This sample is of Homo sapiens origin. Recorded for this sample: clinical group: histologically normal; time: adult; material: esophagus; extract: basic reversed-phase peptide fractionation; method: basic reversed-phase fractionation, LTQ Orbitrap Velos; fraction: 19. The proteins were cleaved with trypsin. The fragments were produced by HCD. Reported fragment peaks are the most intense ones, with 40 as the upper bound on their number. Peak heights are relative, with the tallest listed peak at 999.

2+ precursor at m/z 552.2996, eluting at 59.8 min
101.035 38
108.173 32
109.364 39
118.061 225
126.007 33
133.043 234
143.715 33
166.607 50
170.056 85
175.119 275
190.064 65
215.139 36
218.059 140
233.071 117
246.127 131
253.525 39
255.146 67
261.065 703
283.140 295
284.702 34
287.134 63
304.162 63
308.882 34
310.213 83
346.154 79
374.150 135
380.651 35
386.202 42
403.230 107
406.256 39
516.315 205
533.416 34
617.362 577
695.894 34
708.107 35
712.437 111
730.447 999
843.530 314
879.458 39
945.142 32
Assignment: [Carbamyl]-GC[Carbamidomethyl]ILTLVER
Est. probability: 0.99
Formula: C46H82N14O15S; Theoretical neutral mass: 1102.5805 Da; Precursor error: +3.8 ppm; Bonds covered: 8 of 8; Precursor neutral mass: 1102.585 Da; Order not shown by the fragments: none
Fragment ions:
  175.119 y1
  304.162 y2
  403.230 y3
  516.315 y4
  617.362 y5
  730.447 y6
  843.530 y7
  101.035 b1
  261.065 b2
  374.150 b3
  287.134 y2-NH3
  386.202 y3-NH3
  712.437 y6-H2O
  233.071 a2
  346.154 a3
  215.139 int(LT)
  133.043 immonium C(cam)